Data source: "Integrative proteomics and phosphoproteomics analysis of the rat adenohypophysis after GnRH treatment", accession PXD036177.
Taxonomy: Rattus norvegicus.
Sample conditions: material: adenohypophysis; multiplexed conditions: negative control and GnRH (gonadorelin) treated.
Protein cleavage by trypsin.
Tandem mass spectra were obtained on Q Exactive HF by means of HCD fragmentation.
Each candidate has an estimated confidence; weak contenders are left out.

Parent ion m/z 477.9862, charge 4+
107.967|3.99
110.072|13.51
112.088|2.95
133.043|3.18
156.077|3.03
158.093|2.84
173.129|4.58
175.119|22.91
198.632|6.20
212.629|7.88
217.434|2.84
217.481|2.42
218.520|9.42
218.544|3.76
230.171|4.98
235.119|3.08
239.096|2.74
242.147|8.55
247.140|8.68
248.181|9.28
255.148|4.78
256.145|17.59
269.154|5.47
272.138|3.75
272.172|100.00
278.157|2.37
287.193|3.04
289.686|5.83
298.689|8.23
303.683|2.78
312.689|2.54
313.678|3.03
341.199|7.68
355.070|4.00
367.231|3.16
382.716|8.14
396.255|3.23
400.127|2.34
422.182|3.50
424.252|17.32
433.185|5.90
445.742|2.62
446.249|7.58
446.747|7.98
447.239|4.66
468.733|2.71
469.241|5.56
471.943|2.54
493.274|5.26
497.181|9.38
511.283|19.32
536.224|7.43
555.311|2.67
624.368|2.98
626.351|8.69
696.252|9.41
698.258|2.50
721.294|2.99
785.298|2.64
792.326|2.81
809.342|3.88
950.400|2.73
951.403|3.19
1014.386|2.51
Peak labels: 175.119 (y1 +R), 272.172 (y2 +P), 287.193 (b1 +[TMT6plex]-G), 424.252 (b2 +H), 212.629 (b2^2), 511.283 (b3 +S), 256.145 (b3^2), 624.368 (b4 +L), 312.689 (b4^2), 341.199 (b5^2 +G), 158.093 (y1-17), 255.148 (y2-17), 433.185 (y7-17^2), 951.403 (y8-18), 493.274 (b3-18), 247.140 (b3-18^2), 303.683 (b4-18^2), 382.716 (b6-18^2), 396.255 (a2), 235.119 (internal-PH), 400.127 (internal-HM[Oxidation]D), 497.181 (internal-PHM[Oxidation]D), 110.072 (imm(H)), 112.088 (imm(R-17)), 230.171 (tag ion)
Best match: [TMT6plex]-GHSLGTASSNPHM[Oxidation]DPR
Confidence: 0.90
Runners-up: -
Formula: C75[13C]4H126N25[15N]O27S
Precursor mass error: +2.4 ppm
Explained intensity: 61%
Bond coverage: 7 of 15
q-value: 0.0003
Source protein: Deubiquitinating protein VCPIP1 (Vcpip1, Q8CF97)
Stretches of unproven order: T6-D14
Probably co-isolated: [TMT6plex]-HTSALC[Carbamidomethyl]NSC[Carbamidomethyl]R (3+, m/z 478.90): 422.182 (y3), 536.224 (y4), 555.311 (b3), 626.351 (b4), 696.252 (y5), 809.342 (y6)